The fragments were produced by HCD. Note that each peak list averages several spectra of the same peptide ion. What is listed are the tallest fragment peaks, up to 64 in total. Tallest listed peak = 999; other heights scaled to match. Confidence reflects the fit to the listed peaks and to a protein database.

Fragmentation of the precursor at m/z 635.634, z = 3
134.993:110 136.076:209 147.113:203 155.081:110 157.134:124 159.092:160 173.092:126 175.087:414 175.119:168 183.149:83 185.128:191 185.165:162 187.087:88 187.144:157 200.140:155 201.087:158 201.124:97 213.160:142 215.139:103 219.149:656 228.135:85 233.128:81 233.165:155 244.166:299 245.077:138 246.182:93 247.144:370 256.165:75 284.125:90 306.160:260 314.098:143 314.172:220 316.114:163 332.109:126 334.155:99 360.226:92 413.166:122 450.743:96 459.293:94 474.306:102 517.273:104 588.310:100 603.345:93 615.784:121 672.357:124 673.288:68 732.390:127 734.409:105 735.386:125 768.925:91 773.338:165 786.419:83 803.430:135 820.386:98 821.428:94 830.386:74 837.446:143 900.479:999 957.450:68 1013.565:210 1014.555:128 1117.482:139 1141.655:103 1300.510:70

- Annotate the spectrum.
  y1 +K 147.113; y2 +V 246.182; y4 +VN 459.293; y7 +MDD 820.386; y8 +H 957.450; y10 +GC 1117.482; y11++ +L 615.784; b2 +VF 247.144; b3 +I 360.226; b14++ 773.338; a2 219.149; internal-IAE 314.172; internal-AED 316.114

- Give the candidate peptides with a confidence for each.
  VFIAEDLGCHMDDVNVK
Confidence: 0.99